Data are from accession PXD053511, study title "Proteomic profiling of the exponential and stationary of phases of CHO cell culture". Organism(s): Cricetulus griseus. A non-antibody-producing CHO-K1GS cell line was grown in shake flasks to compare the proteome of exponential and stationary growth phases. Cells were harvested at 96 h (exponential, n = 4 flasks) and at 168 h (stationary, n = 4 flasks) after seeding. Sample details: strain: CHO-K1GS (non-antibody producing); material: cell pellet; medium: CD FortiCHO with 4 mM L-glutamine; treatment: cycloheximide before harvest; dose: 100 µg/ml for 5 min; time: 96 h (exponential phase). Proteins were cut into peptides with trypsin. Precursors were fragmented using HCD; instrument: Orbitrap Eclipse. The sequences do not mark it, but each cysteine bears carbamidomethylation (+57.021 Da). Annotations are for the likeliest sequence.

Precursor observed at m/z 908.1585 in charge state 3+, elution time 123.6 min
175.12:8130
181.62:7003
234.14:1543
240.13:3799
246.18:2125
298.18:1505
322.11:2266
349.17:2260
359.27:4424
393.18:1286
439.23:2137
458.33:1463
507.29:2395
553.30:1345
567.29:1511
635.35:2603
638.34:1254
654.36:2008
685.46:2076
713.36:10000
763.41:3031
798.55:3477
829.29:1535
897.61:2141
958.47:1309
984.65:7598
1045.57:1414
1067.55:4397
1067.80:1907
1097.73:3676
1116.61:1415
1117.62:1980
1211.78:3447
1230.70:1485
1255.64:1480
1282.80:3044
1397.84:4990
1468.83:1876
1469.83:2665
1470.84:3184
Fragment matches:
- y14 M+2, 1470.84
- y14 M+1, 1469.83
- y3, 349.17
- b6, 654.36
- y14, 1468.83
- y2, 234.14
- y10, 1116.61
- y9, 1045.57
Proposed peptide: QQNLAVSESPVTPAALAELLDLLDSK
Assignment confidence: weak, 60%